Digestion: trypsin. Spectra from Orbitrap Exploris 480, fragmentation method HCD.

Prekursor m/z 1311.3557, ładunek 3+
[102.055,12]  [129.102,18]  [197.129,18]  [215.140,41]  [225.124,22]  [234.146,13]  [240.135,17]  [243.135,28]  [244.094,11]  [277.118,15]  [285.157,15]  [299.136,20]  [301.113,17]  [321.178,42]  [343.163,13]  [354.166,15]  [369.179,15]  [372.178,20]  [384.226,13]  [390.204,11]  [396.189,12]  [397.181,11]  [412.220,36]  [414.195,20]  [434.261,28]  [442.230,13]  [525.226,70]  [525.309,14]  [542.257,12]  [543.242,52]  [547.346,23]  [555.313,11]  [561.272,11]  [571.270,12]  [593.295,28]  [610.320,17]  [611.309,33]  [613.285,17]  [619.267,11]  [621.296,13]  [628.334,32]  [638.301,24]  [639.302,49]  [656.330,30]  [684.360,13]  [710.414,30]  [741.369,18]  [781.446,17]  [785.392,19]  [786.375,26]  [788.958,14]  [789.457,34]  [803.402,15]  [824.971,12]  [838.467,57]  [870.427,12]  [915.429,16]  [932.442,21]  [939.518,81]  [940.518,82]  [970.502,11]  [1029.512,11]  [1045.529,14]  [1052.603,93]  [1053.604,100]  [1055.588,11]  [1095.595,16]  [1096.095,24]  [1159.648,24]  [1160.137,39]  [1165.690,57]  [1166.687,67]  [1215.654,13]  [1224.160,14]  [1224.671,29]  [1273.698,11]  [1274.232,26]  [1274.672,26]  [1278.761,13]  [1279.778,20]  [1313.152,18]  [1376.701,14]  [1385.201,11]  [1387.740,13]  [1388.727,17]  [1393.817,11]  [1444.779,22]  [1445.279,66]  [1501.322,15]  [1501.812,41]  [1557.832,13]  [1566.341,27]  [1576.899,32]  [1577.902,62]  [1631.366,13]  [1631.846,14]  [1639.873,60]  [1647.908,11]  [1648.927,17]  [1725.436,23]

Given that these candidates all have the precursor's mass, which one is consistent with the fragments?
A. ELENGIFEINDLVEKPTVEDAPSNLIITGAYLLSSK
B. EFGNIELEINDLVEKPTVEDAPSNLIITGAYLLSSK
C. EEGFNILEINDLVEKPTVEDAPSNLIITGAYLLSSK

ELENGIFEINDLVEKPTVEDAPSNLIITGAYLLSSK, labeled A. Matched b and y ions per candidate: 21 for A, 19 for B and 17 for C.

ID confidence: 99%
Peak identities:
1053.604: y10+i
1052.603: y10
940.518: y9+i
939.518: y9
525.226: b5-18
1166.687: y11+i
838.467: y8
1165.690: y11
543.242: b5
639.302: b6-17
321.178: y3
215.140: a2
412.220: internal PSNL
628.334: a6
1576.899: y15
710.414: y6
656.330: b6
243.135: b2
434.261: y4
786.375: b7-17
547.346: y5
225.124: b2-18
932.442: b8
372.178: b3
299.136: internal PSN
785.392: b7-18
129.102: y1-18
301.113: internal ENG
613.285: internal PTVEDA
781.446: y7
285.157: internal NGI
354.166: b3-18
803.402: b7
1045.529: b9
788.958: y15^2
525.309: internal PSNLI
234.146: y2
442.230: internal NDLV
343.163: internal IND
1278.761: y12
102.055: a1
1647.908: y16
390.204: internal IFE